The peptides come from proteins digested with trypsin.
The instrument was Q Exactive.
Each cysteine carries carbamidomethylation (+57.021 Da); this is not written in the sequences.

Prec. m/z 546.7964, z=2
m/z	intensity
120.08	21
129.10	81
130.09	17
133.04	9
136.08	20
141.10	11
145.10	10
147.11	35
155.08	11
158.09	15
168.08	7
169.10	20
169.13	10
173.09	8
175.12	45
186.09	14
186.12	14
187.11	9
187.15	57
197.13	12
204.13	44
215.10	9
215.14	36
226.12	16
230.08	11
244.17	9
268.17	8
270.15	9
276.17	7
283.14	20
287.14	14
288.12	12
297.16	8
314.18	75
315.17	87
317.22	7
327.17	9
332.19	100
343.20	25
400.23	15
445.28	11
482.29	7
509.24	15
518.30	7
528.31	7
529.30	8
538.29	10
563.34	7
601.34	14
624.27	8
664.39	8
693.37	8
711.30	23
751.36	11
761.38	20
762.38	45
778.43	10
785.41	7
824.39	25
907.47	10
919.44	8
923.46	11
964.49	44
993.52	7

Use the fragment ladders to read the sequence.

The precursor at m/z 546.7964, charge 2+, has a neutral mass of 1091.578 Da.

The y series is read from the C-terminus and starts from water plus a proton (19.018):
y1 175.12: +156.10 = R
y? 563.34: +388.22 = residues not identified by this step
y? 664.39: +101.05 = T
y? 778.43: +114.04 = N
y? 907.47: +129.04 = E
y? 964.49: +57.02 = G
Whole peptide (MH+) minus the last y ion: 128.10 = K

b series, N-terminal end first, starting from the mass of a proton (1.007):
b2 186.12: +185.11 = a gap (could be G + K, in either order)
b3 315.17: +129.05 = E

Putting the steps together: KGENT<388.22>R. This is not a full sequence.

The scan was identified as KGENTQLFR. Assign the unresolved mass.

388.22 = QLF (calculated 388.211)
Peptide mass: 1091.572 Da (calculated).

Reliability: high
Fragment assignments: 120.08: imm(F); 158.09: y1-NH3; 169.10: b2-NH3; 175.12: y1; 186.12: b2; 215.10: b4^2; 297.16: b3-H2O; 315.17: b3; 343.20: TQL internal; 538.29: precursor-NH3^2; 563.34: y4; 664.39: y5; 778.43: y6; 907.47: y7; 964.49: y8